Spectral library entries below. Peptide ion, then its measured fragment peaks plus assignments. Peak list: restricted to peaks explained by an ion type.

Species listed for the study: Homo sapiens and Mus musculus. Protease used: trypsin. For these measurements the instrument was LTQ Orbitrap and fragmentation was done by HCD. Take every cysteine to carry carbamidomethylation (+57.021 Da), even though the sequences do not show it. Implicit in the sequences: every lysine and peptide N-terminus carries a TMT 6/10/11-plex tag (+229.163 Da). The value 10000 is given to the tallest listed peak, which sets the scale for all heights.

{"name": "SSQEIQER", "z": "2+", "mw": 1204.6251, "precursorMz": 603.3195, "ions": [[661.336, 10000, "b_4"], [175.119, 5830, "y_1"], [532.294, 3237, "b_3"], [230.170, 3225, "cleaved tag"], [633.342, 3081, "a_4"], [545.304, 2401, "y_4"], [774.420, 2217, "b_5"], [158.092, 1857, "y_1-NH3"], [889.437, 1385, "y_7"], [404.235, 1201, "b_2"], [902.479, 1167, "b_6"], [317.203, 1072, "b_1"], [504.299, 1028, "a_3"], [746.426, 1009, "a_5"], [258.108, 961, "int QE"], [345.141, 953, "int SQE"], [216.098, 847, "int SQ"], [415.194, 677, "y_3-NH3"], [304.162, 660, "y_2"], [432.220, 659, "y_3"], [287.135, 627, "y_2-NH3"], [674.347, 584, "y_5"], [112.087, 577, "imm R-NH3"], [289.207, 560, "a_1"], [802.405, 512, "y_6"], [242.150, 487, "int IQ"], [240.098, 463, "int QE-H2O"], [371.193, 449, "int QEI"], [874.484, 429, "a_6"], [376.241, 426, "a_2"], [594.315, 406, "prec-H2O++"], [644.310, 382, "b_4-NH3"], [514.283, 344, "b_3-H2O"], [643.326, 296, "b_4-H2O"], [230.114, 288, "int QE-CO"], [386.225, 280, "b_2-H2O"], [785.378, 272, "y_6-NH3"], [353.182, 256, "int QEI-H2O"], [528.278, 246, "y_4-NH3"], [327.130, 238, "int SQE-H2O"], [458.225, 228, "int SQEI"], [157.108, 213, "y_1-H2O"], [594.807, 201, "prec-NH3++"]]}
Estimated confidence: 0.99

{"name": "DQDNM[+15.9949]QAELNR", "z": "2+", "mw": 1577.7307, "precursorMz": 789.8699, "ions": [[588.282, 10000, "b_3"], [757.871, 9893, "prec-CH4SO++"], [927.461, 7222, "y_8-CH4SO"], [175.118, 6680, "y_1"], [702.324, 6670, "b_4"], [345.197, 6470, "b_1"], [1170.546, 4370, "y_10-CH4SO"], [402.245, 3965, "y_3"], [674.329, 3770, "a_4"], [230.170, 3708, "cleaved tag"], [913.419, 3538, "b_6-CH4SO"], [272.135, 3367, "y_2-NH3"], [785.361, 2961, "b_5-CH4SO"], [1113.498, 2793, "b_8-CH4SO"], [473.255, 2153, "b_2"], [984.456, 2035, "b_7-CH4SO"], [730.382, 1965, "y_6"], [713.355, 1929, "y_6-NH3"], [602.324, 1826, "y_5"], [1042.486, 1576, "y_9-CH4SO"], [445.260, 1532, "a_2"], [158.092, 1489, "y_1-NH3"], [813.418, 1462, "y_7-CH4SO"], [385.219, 1340, "y_3-NH3"], [289.161, 1103, "y_2"], [531.287, 855, "y_4"], [112.087, 769, "imm R-NH3"], [560.287, 629, "a_3"], [859.408, 623, "y_7-H2O"], [685.297, 617, "b_4-NH3"], [712.371, 594, "y_6-H2O"], [849.360, 536, "b_5"], [329.145, 489, "int QAE"]]}
Estimated confidence: 0.99

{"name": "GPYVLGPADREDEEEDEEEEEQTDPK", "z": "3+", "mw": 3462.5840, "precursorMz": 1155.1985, "ions": [[473.327, 10000, "y_2"], [230.170, 3689, "cleaved tag"], [646.374, 2208, "b_4"], [547.306, 1842, "b_3"], [618.379, 1404, "a_4"], [376.275, 1350, "y_1"], [759.458, 1201, "b_5"], [519.312, 1140, "a_3"], [287.191, 1110, "b_1"], [1001.462, 826, "b_16++"], [750.386, 823, "b_12++"], [816.478, 707, "b_6"], [1099.594, 482, "b_9"], [241.081, 419, "int EE-H2O"], [259.196, 406, "a_1"], [286.150, 360, "int RE"], [814.906, 296, "b_13++"], [1130.502, 288, "b_18++"], [261.123, 288, "int PY"], [731.464, 249, "a_5"], [1065.983, 241, "b_17++"], [384.244, 227, "b_2"], [1195.024, 216, "b_19++"], [233.128, 212, "int PY-CO"], [1499.757, 207, "b_12"], [943.949, 206, "b_15++"], [259.092, 205, "int EE"], [1496.127, 191, "b_24++"], [245.076, 188, "int ED"], [588.354, 173, "y_3"], [628.351, 173, "b_10++"], [984.567, 168, "b_8"], [1259.544, 166, "b_20++"], [360.191, 163, "int PYV"], [341.145, 161, "int GPAD"], [992.458, 122, "b_16-H2O++"]]}
Estimated confidence: 0.99